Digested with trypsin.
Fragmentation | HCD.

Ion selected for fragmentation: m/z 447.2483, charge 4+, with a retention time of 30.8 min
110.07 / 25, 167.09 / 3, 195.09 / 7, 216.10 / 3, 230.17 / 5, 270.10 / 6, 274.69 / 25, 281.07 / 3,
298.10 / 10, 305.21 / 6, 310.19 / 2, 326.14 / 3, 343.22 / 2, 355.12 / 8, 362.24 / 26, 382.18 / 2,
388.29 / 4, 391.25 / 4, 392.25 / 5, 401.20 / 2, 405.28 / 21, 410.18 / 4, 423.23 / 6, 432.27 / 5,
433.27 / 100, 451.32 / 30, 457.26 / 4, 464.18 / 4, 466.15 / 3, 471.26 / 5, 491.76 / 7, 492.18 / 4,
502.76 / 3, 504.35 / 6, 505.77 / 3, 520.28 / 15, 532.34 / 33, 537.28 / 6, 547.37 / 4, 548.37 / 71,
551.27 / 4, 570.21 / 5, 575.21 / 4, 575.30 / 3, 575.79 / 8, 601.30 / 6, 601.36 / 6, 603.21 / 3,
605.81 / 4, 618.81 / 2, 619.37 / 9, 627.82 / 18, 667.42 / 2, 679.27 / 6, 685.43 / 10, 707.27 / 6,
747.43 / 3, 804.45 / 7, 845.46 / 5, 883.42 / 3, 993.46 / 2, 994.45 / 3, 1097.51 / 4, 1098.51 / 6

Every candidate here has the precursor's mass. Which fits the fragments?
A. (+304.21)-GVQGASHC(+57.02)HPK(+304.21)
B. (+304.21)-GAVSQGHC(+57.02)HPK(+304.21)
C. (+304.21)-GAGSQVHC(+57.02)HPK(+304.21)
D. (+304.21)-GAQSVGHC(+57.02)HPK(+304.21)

The answer is B.

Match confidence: 0.99
Fragment assignments:
b2: 433.27
y2: 548.37
b3: 532.34
y1: 451.32
b1: 362.24
imm. H: 110.07
y2 2+: 274.69
a2: 405.28
y8 2+: 627.82
y6 2+: 520.28
int. HC(+57.02): 298.10
y3: 685.43
b4: 619.37
y7-NH3 2+: 575.79
int. GHC(+57.02): 355.12
b6: 804.45
int. GH: 195.09
y5 2+: 491.76
a3: 504.35
b4-H2O: 601.36
int. HC(+57.02)-CO: 270.10
intact tag: 305.21
y4 2+: 423.23
b7 2+: 471.26
y4: 845.46
int. GHC(+57.02)H: 492.18
int. SQGH: 410.18
b8 2+: 551.27
int. GH-CO: 167.09
b5: 747.43
int. SQ: 216.10
y3-H2O: 667.42
y8-H2O 2+: 618.81
y3 2+: 343.22